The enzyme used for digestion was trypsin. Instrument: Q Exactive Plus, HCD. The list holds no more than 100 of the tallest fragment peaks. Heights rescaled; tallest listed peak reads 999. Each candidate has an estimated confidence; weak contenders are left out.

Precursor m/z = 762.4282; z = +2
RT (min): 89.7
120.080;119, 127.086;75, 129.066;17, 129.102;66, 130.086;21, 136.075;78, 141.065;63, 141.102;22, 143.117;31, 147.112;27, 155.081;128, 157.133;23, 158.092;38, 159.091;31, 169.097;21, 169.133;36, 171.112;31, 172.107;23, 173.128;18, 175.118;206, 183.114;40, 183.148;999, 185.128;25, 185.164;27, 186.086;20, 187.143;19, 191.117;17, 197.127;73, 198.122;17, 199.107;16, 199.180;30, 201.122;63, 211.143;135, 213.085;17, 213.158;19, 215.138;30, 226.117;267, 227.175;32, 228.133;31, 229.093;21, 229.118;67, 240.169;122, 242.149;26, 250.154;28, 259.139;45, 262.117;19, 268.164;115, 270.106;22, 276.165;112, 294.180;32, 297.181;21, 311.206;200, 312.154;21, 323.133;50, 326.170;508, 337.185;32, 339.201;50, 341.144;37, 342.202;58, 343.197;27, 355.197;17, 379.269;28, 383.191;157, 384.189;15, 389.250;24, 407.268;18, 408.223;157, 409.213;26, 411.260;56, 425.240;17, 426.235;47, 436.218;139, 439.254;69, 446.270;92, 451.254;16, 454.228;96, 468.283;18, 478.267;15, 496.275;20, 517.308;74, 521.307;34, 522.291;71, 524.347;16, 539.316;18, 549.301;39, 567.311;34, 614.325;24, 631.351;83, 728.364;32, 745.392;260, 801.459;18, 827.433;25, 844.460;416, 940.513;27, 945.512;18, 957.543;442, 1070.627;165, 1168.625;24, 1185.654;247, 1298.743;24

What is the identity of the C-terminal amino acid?
Arginine (R).

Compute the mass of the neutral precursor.
Computed: 1522.842 Da. Method: (m/z − 1.00728) × 2.

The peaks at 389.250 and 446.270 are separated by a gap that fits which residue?
Observed difference: 57.020. Matching residue: glycine (G). Residue mass: 57.021.

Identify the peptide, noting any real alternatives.
AGPIDILVNNAGITR, firm

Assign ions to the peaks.
326.170 is int PID | 957.543 is y9 | 844.460 is y8 | 226.117 is b3 | 745.392 is y7 | 1185.654 is y11 | 175.118 is y1 | 311.206 is a4 | 1070.627 is y10 | 383.191 is int GPID | 436.218 is b5-H2O | 268.164 is int GPI | 276.165 is y2 | 454.228 is b5 | 446.270 is y4 | 631.351 is y6 | 517.308 is y5 | 439.254 is int PIDI | 342.202 is int IDI | 339.201 is b4 | 426.235 is a5 | 259.139 is y2-NH3 | 549.301 is b6-H2O | 158.092 is y1-NH3 | 567.311 is b6 | 728.364 is y7-NH3 | 940.513 is y9-NH3 | 343.197 is int AGIT | 242.149 is int AGI | 827.433 is y8-NH3 | 389.250 is y3 | 1298.743 is y12 | 614.325 is y6-NH3 | 1168.625 is y11-NH3 | 539.316 is a6 | 129.066 is b2 | 198.122 is a3

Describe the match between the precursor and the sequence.
theoretical_mz=762.4306; error=-3.2 ppm.

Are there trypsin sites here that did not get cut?
None.

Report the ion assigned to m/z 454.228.
That peak, m/z 454.228, is b5: the first 5 residues (AGPID), charge 1+.

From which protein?
3-oxoacyl-[acyl-carrier-protein] reductase FabG (fabG_5, A0A080LSW6, Candidatus Accumulibacter), residues 80 to 94.